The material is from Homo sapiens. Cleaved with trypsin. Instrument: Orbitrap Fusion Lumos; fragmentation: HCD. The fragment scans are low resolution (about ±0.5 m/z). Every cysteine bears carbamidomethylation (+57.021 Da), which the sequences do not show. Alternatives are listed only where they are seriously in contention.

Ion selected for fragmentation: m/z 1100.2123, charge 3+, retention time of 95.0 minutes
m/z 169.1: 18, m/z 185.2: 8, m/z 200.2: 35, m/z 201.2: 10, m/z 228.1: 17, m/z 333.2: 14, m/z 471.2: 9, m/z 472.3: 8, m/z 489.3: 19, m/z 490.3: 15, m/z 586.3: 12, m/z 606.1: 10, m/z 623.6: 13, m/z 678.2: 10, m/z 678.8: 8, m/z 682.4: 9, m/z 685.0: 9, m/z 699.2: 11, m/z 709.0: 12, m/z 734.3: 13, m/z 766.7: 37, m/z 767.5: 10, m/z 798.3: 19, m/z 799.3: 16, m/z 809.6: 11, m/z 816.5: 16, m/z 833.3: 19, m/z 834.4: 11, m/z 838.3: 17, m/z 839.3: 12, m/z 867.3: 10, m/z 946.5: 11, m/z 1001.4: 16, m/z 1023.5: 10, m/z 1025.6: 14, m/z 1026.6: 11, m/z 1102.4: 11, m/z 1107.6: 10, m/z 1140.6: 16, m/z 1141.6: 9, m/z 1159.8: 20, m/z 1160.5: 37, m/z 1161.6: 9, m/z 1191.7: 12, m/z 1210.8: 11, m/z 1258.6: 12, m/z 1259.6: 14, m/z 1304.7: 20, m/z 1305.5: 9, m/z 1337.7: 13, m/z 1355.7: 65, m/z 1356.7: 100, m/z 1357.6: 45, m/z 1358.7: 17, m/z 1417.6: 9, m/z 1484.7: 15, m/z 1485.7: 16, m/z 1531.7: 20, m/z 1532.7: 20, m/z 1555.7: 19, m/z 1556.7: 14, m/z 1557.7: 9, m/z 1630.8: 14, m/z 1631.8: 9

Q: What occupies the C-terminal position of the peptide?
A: K (lysine).

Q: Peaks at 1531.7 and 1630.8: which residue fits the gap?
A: The match is valine (V): gap 99.1, residue mass 99.1.

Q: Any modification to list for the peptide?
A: No, there is none to report.

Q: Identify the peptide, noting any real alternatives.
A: NINEDIVKVDFEDVIAEPVGTYSFDGVWK
Probability correct: 99%

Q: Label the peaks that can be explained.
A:
a2: 200.2
b2: 228.1
y2: 333.2
b4: 471.2
y4: 489.3
b5 or y5-H2O: 586.3
b6-NH3: 682.4
b6: 699.2
b12 2+: 709.0
b13 2+: 766.7
b7: 798.3
y7: 838.3
y8: 1001.4
b9: 1025.6
b9 13C: 1026.6
y9: 1102.4
b10: 1140.6
b10 13C: 1141.6
y11: 1258.6
a11: 1259.6
y12-H2O: 1337.7
y12: 1355.7
y13: 1484.7
y13 13C: 1485.7
b13: 1531.7
b13 13C: 1532.7
y14: 1555.7
y14 13C: 1556.7
b14: 1630.8
b14 13C: 1631.8

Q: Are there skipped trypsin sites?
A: 1 left uncut: after K8.